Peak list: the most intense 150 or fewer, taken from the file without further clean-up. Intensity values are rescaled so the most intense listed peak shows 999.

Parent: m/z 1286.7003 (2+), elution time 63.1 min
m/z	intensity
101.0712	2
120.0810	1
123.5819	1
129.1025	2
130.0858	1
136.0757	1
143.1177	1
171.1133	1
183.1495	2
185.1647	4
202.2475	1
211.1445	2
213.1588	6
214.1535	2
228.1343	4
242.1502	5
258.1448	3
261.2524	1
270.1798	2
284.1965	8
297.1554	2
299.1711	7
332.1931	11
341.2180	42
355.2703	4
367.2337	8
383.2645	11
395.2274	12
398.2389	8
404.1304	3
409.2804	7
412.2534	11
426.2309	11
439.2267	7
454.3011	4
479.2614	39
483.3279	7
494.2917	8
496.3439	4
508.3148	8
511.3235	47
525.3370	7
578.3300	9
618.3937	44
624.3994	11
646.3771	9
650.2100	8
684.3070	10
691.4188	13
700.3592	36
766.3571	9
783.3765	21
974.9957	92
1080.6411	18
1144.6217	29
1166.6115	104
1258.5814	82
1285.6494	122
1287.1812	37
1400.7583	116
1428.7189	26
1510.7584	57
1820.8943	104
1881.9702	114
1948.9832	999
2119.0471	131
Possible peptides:
  LVQIGIPGGGAVMNVPLQDLVFGQK + a sodium ion in place of a proton (+21.982 Da) (site open) (0.40)
Measured neutral mass: 2571.386 Da
Fragment assignments:
| m/z | ion |
|---|---|
| 332.1931 | y3 +GQK |
| 479.2614 | y4 +F |
| 578.3300 | y5 +V |
| 691.4188 | y6 +L |
| 1166.6115 | y10 |
| 1510.7584 | y13 +MNV |
| 1948.9832 | y19 |
| 974.9957 | y19++ |
| 2119.0471 | y21 +GI |
| 213.1588 | b2 +LV |
| 341.2180 | b3 +Q |
| 454.3011 | b4 +I |
| 511.3235 | b5 +G |
| 624.3994 | b6 +I |
| 1881.9702 | b19 |
| 129.1025 | y1-H2O |
| 130.0858 | y1-NH3 |
| 258.1448 | y2-NH3 |
| 494.2917 | b5-NH3 |
| 185.1647 | a2 |
| 483.3279 | a5 |
| 143.1177 | int(IG-CO) |
| 171.1133 | int(IG) |
| 183.1495 | int(IP-CO) |
| 211.1445 | int(IP) |
| 214.1535 | int(QI-CO) |
| 228.1343 | int(VQ) |
| 242.1502 | int(QI) |
| 284.1965 | int(IGI) |
| 299.1711 | int(QIG) |
| 398.2389 | int(VQIG) |
| 412.2534 | int(QIGI) |
| 439.2267 | int(PGGGAV) |
| 101.0712 | immonium Q |
| 120.0810 | immonium F |

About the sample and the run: The analysed material came from Polytomella sp. SAG 198.80. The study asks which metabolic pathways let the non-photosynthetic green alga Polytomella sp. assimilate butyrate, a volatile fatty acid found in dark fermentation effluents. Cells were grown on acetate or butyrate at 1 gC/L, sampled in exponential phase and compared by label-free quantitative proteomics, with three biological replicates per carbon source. Recorded for this sample: strain: SAG 198.80; material: cells; medium: HBP medium with butyrate (1 gC/L); time: exponential growth phase. The digestion used trypsin. Which instrument? Q Exactive HF.